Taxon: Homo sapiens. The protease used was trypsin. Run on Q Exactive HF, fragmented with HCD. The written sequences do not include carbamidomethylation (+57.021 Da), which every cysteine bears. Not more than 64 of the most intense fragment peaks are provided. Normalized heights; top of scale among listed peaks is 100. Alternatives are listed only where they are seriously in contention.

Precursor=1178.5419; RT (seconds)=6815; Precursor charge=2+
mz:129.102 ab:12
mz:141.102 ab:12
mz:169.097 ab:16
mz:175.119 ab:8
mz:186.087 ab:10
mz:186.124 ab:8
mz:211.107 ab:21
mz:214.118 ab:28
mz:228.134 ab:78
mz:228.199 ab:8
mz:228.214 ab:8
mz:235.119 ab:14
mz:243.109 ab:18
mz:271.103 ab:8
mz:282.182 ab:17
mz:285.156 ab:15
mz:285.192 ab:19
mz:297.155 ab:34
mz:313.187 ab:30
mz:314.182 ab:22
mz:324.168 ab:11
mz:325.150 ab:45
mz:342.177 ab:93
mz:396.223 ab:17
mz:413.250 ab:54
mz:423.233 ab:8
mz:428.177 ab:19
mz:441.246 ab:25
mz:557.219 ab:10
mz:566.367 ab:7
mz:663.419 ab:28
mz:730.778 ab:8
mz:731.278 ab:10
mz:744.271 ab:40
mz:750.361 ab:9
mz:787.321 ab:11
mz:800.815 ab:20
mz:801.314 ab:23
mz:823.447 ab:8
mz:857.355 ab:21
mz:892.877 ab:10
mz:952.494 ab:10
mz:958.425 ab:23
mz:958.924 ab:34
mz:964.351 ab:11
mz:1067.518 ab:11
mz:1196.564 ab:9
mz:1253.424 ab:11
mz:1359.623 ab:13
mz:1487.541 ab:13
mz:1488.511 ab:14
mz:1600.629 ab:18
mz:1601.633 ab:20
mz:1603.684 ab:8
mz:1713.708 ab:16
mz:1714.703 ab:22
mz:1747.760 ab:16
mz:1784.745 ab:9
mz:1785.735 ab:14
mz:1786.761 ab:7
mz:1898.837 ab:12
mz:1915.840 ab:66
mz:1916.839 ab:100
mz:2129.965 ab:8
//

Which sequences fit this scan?
VQGGVPAGSDEYEDECPHLIAL
Posterior probability: 99%

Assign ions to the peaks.
566.367: y5 | 663.419: y6 +P | 823.447: y7 +C | 952.494: y8 +E | 1067.518: y9 +D | 1196.564: y10 +E | 1359.623: y11 +Y | 1603.684: y13 +DE | 1747.760: y15 +GS | 1915.840: y17 +PA | 958.425: y17^2+ | 228.134: b2 +VQ | 285.156: b3 +G | 342.177: b4 +G | 441.246: b5 +V | 211.107: b2-17 | 324.168: b4-18 | 325.150: b4-17 | 423.233: b5-18 | 314.182: a4 | 413.250: a5 | 214.118: internal GGV | 243.109: internal QGG | 428.177: internal PAGSD | 557.219: internal PAGSDE | 958.924: y17^2+ isotope | 1916.839: y17 isotope

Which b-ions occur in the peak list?
b2, b3, b4 and b5.

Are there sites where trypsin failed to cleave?
No.

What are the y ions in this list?
y5, y6, y7, y8, y9, y10, y11, y13, y15 and y17.

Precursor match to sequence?
Calc. m/z 1178.5417, error +0.2 ppm.